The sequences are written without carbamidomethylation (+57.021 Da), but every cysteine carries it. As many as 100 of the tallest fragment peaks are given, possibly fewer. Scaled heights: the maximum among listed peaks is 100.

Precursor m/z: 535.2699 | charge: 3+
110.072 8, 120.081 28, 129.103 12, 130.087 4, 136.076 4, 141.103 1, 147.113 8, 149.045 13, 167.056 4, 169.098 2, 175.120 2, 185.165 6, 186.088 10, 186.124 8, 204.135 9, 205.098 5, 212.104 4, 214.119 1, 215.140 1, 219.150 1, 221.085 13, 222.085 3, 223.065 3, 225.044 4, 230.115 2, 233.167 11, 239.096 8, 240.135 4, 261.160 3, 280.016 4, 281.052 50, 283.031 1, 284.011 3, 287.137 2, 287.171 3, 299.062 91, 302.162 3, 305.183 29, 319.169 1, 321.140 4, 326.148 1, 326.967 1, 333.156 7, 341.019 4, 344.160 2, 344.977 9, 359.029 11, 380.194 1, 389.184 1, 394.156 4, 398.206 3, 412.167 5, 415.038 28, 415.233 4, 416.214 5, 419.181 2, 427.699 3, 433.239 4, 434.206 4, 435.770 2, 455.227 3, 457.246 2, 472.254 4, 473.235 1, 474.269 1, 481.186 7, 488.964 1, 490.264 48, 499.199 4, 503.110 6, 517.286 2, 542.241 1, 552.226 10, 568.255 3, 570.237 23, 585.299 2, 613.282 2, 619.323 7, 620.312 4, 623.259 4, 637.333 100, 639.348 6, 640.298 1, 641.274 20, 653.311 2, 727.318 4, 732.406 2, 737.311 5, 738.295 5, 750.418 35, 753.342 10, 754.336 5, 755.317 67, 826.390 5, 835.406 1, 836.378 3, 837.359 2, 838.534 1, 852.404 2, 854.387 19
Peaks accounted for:
637.333 y6
755.317 b7
490.264 y5
750.418 y7
305.183 y3
120.081 imm F
854.387 b8
129.103 y1-H2O
233.167 int IF-CO
186.088 int GQ
204.135 y2
186.124 y2-H2O
110.072 imm H
147.113 y1
333.156 int FGQ
619.323 y6-H2O
738.295 b7-NH3
737.311 b7-H2O
416.214 y4-NH3
826.390 a8
205.098 int FG
434.206 int FGQT
415.233 y4-H2O
130.087 y1-NH3
727.318 a7
620.312 y6-NH3
433.239 y4
472.254 y5-H2O
212.104 int QT-H2O
836.378 b8-H2O
287.171 y3-H2O
261.160 int IF
427.699 b8^2+
287.137 int GQT
419.181 b8-NH3^2+
837.359 b8-NH3
344.160 int GQTG
732.406 y7-H2O
230.115 int QT
473.235 y5-NH3
319.169 y6^2+
Top candidate: HCLSAAN(deam)VIFGQTGK
Certainty: very strong
Modified residues: deamidation on N7
Chemical formula: C69H110N20O22S
Calculated monoisotopic mass: 1602.7824 Da
Error: +3.4 ppm
Matched intensity: 54%
Source protein: KIF-binding protein (KIFBP, Q96EK5)
Protein positions: 271-285
Protein's organism: Homo sapiens
Residues whose order the peaks leave open: H1-N7

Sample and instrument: The sample was sourced from Homo sapiens. Proteolytic enzyme: trypsin. The fragmentation method was HCD.